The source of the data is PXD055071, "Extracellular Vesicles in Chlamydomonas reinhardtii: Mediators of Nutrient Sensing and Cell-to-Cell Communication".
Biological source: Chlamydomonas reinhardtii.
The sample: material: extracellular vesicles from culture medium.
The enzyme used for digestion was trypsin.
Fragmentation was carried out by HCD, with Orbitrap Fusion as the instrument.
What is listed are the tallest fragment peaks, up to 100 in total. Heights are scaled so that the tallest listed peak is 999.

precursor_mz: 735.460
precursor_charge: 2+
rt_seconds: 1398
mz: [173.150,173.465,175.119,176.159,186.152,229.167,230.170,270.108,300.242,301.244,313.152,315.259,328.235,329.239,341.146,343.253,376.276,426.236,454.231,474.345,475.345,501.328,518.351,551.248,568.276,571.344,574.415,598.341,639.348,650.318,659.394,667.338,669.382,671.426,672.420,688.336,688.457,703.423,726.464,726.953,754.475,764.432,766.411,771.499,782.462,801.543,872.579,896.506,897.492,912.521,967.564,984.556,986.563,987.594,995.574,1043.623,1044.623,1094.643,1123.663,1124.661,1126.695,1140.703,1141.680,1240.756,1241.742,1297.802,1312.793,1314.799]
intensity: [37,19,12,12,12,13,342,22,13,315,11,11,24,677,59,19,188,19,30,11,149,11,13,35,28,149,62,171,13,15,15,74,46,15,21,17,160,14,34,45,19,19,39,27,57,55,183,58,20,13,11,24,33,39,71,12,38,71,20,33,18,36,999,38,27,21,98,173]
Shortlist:
1. [+229.1629]-VPGDAINVVK[+229.1629]: confident
PTMs: a TMT 6/10/11-plex tag on the N-terminus and a TMT 6/10/11-plex tag on K10; Chemical formula: C61[13C]8H118N14[15N]2O18; Residues whose order the peaks leave open: G3-D4
Annotated peaks:
1141.680 → y9
329.239 → b1
230.170 → cleaved tag
301.244 → a1
376.276 → y1
872.579 → y6
598.341 → b4
688.457 → y4
475.345 → y2
571.344 → y9^2
995.574 → b8
1094.643 → b9
574.415 → y3
341.146 → PGDA internal
896.506 → b7
782.462 → b6
801.543 → y5
669.382 → b5
726.953 → precursor-NH3^2
1044.623 → y8
1124.661 → y9-NH3
454.231 → PGDAI internal
568.276 → PGDAIN internal
270.108 → PGD internal
1123.663 → y9-H2O
671.426 → y4-NH3